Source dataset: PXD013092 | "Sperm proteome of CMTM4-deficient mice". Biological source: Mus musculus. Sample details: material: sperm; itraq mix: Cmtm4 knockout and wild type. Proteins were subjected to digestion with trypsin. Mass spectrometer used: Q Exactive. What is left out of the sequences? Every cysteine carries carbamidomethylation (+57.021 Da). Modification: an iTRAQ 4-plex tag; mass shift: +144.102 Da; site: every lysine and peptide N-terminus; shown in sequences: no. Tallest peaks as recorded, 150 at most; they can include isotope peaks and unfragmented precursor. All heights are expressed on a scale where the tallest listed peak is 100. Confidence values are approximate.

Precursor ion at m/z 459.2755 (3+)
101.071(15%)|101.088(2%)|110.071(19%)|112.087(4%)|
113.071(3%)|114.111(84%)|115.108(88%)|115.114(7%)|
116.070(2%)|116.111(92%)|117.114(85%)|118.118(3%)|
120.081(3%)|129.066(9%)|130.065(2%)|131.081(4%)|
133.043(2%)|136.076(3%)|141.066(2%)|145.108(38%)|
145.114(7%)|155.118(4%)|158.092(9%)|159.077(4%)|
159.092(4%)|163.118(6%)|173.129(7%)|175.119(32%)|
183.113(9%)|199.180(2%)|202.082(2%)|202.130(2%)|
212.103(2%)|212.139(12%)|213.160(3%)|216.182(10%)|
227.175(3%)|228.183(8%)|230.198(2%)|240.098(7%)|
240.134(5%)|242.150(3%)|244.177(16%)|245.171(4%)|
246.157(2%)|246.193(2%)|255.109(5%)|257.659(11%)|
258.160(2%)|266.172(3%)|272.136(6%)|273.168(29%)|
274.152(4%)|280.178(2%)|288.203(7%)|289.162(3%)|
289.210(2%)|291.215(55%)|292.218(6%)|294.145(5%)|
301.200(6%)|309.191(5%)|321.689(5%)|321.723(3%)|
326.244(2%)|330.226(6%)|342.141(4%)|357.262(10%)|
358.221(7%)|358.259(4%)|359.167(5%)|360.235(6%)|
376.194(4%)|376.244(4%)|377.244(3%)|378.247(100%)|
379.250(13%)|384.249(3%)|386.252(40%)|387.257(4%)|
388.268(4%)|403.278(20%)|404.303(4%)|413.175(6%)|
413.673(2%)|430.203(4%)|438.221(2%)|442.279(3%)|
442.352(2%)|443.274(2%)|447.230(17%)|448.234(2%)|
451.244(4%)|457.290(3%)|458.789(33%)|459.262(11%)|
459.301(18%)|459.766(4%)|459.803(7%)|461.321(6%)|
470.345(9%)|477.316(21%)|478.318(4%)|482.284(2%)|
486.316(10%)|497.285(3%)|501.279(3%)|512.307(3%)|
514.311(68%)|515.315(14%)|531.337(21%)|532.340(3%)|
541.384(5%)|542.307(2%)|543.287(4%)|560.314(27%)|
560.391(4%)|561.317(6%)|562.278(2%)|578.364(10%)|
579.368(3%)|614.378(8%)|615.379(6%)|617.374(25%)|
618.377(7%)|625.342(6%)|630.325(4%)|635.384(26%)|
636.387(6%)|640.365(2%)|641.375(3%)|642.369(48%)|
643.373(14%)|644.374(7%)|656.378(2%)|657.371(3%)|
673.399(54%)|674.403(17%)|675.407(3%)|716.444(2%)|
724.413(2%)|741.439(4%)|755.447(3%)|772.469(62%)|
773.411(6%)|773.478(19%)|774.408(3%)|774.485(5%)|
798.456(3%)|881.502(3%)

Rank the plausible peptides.
QLQQVGTVSK [confident]

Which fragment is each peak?
291.215: y1
378.247: y2
477.316: y3
578.364: y4
635.384: y5
273.168: b1
386.252: b2
514.311: b3
642.369: b4
741.439: b5
798.456: b6
360.235: y2-H2O
617.374: y5-H2O
309.191: y5-H2O^2+
716.444: y6-H2O
497.285: b3-NH3
625.342: b4-NH3
724.413: b5-NH3
881.502: b7-H2O
245.171: a1
358.259: a2
486.316: a3
614.378: a4
131.081: int(GT-CO)
141.066: int(GT-H2O)
159.077: int(GT)
242.150: int(LQ)
101.071: Imm-Q
145.108: tag ion
114.111: reporter
115.108: reporter
115.114: reporter
116.111: reporter
117.114: reporter
118.118: reporter isotope
292.218: y1 isotope
379.250: y2 isotope
387.257: b2 isotope
478.318: y3 isotope
515.315: b3 isotope
579.368: y4 isotope
615.379: a4 isotope
618.377: y5-H2O isotope
636.387: y5 isotope
643.373: b4 isotope
644.374: b4 2nd isotope

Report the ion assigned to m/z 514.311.
m/z 514.311 is identified as b3, representing the first 3 residues (QLQ), charge 1+.